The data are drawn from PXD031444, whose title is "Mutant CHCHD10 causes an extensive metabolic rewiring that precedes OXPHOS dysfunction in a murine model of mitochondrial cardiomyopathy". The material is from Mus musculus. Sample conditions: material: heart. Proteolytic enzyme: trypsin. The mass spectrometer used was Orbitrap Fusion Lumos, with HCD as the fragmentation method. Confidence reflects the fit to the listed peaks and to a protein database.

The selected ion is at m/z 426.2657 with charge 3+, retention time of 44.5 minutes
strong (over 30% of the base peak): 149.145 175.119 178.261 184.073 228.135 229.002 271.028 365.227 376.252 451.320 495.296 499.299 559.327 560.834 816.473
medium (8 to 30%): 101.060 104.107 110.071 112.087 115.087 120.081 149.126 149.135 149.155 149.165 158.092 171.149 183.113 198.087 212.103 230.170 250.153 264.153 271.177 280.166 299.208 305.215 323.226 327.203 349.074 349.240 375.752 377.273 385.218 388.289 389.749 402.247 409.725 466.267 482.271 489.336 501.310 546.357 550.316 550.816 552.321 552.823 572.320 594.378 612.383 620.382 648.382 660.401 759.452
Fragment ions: 175.119 is y1, 402.247 is y3, 499.299 is y4, 250.153 is y4^2+, 612.383 is y5, 759.452 is y6, 816.473 is y7, 389.749 is b4^2+, 495.296 is b6^2+, 158.092 is y1-NH3, 271.177 is y2-NH3, 385.218 is y3-NH3, 482.271 is y4-NH3, 501.310 is b2-NH3, 648.382 is b3-NH3, 112.087 is R-NH3 immonium, 120.081 is F immonium, 305.215 is intact tag
Peptide: (+304.21)-RGFIPNIR (confidence 99%)
Modifications: a TMTpro tag on the N-terminus
Calculated monoisotopic mass: 1275.7736 Da
Precursor mass error: +1.3 ppm
Intensity explained: 31%
Bond coverage: 7 of 7